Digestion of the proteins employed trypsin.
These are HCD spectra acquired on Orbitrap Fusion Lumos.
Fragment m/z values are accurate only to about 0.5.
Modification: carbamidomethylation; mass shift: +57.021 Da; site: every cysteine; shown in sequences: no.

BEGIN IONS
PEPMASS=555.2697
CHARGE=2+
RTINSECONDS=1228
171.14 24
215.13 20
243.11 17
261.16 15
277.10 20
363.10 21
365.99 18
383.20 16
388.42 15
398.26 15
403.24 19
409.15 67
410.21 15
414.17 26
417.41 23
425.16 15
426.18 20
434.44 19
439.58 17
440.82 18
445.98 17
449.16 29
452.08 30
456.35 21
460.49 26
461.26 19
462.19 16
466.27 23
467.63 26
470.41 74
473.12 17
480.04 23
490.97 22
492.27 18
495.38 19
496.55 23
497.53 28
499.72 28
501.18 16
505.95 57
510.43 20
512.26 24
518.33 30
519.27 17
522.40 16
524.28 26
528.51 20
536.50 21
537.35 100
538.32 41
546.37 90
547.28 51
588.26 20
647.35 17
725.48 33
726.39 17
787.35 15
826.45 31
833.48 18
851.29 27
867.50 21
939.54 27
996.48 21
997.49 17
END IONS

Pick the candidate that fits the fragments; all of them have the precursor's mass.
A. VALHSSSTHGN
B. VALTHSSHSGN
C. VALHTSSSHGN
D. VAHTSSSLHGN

(B)
b and y ions matched to peaks: 7 for A, 16 for B, 11 for C and 7 for D.

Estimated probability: 99%
Fragment assignments: 277.10 = y3; 414.17 = y4; 501.18 = y5; 588.26 = y6; 725.48 = y7; 826.45 = y8; 939.54 = y9; 470.41 = y9(2+); 505.95 = y10(2+); 171.14 = b2; 522.40 = b5; 833.48 = b8; 546.37 = precursor-H2O(2+); 726.39 = y7 13C